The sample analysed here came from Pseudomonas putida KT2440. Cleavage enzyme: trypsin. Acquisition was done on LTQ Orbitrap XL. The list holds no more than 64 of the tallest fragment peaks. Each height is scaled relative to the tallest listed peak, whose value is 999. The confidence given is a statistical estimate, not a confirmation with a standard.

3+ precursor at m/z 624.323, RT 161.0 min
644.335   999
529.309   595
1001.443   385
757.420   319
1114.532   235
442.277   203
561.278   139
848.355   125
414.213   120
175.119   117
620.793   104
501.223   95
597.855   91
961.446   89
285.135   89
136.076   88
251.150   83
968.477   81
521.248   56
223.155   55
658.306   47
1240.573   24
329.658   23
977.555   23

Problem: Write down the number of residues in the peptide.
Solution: The peptide is 17 residues long.

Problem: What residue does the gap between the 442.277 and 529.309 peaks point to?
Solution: The interval measures 87.032 and matches serine (S), residue mass 87.032.

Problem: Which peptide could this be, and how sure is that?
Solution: LYHFPNGGDLIDSPGIR, 0.90

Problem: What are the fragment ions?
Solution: 136.08 imm Y; 175.12 y1; 285.14 int(HF); 414.21 b3; 442.28 y4; 501.22 b9^2+; 529.31 y5; 561.28 b4; 644.34 y6; 757.42 y7; 1001.44 b9; 1114.53 b10

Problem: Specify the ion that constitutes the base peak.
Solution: That peak, m/z 644.335, is y6: the last 6 residues (DSPGIR), charge 1+.

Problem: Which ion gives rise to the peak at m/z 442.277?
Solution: m/z 442.277, ion y4, the last 4 residues (PGIR), charge 1+.